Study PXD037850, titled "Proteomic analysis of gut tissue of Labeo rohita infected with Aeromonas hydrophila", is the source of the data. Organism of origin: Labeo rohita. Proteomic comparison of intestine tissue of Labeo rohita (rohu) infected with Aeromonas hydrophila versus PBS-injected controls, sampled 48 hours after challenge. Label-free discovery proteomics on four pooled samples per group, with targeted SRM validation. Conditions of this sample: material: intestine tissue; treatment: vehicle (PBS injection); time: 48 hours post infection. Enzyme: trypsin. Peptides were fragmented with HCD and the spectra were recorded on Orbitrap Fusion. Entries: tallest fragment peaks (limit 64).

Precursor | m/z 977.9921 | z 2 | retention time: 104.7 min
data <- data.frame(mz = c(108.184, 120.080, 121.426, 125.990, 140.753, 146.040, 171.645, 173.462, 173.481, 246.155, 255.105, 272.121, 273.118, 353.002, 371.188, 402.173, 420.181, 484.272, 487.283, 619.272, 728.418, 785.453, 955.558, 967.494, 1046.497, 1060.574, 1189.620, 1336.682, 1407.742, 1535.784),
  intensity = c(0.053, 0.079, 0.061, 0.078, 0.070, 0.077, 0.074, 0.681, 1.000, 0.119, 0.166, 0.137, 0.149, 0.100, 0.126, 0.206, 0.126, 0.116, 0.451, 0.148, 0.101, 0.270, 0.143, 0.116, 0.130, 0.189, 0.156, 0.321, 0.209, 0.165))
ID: [+43.0058]-AGTFQAFEQFGQQLLAR
Match probability: 85%
Mods: carbamylation on the N-terminus
Elemental formula: C88H131N25O26
Mass error: -0.0 ppm
Precursor neutral mass: 1953.970 Da
Peak labels: 246.155: y2; 785.453: y7; 1060.574: y9; 1189.620: y10; 1336.682: y11; 1407.742: y12; 1535.784: y13; 273.118: b3; 420.181: b4; 619.272: b6; 255.105: b3-H2O; 402.173: b4-H2O; 120.080: imm F